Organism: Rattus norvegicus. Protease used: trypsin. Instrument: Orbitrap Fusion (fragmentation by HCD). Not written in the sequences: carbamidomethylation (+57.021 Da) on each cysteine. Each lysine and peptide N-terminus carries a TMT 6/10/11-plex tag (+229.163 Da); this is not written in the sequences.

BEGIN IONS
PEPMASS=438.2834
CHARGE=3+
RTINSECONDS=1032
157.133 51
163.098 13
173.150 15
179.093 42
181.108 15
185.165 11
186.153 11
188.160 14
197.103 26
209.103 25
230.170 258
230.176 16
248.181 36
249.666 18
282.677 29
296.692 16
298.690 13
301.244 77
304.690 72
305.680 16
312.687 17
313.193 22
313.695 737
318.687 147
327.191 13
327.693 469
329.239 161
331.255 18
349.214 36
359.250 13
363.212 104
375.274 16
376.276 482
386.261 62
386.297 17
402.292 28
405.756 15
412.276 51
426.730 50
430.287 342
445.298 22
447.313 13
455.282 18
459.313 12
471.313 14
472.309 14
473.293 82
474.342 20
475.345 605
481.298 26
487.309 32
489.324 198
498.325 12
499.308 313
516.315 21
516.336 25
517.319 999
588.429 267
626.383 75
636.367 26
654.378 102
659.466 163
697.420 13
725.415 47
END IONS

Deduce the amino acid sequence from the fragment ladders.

The precursor ion at m/z 438.2834 carries charge 3+, so its neutral mass is 1311.828 Da.

y series, C-terminal residue first, counted from water plus a proton (19.018):
y1 376.276: +357.258 = K(+229.16)
y2 475.345: +99.069 = V
y3 588.429: +113.084 = L/I
y4 659.466: +71.037 = A
Last y ion to whole peptide (MH+): 653.37 = an unread stretch

b series, N-terminal residue first, counted from a proton (1.007):
b1 329.239: +328.232 = V with the terminal +229.16
b2 430.287: +101.048 = T
b3 517.319: +87.032 = S
b4 654.378: +137.059 = H
b5 725.415: +71.037 = A
The gap from the last b ion to the whole peptide (MH+, less water) is 569.41, which corresponds to an unread stretch

The sequence assigned to this spectrum is VTSHAIVK, and its computed mass is 1311.828 Da. These steps cannot tell L from I.

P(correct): 99%
Annotated peaks: 181.11 int. HA-CO, 209.10 int. HA, 230.17 cleaved tag, 301.24 a1, 318.69 b4-H2O++, 327.69 b4++, 329.24 b1, 359.25 y1-NH3, 363.21 b5++, 376.28 y1, 402.29 a2, 412.28 b2-H2O, 430.29 b2, 475.35 y2, 489.32 a3, 499.31 b3-H2O, 517.32 b3, 588.43 y3, 626.38 a4, 636.37 b4-H2O, 654.38 b4, 659.47 y4, 697.42 a5, 725.42 b5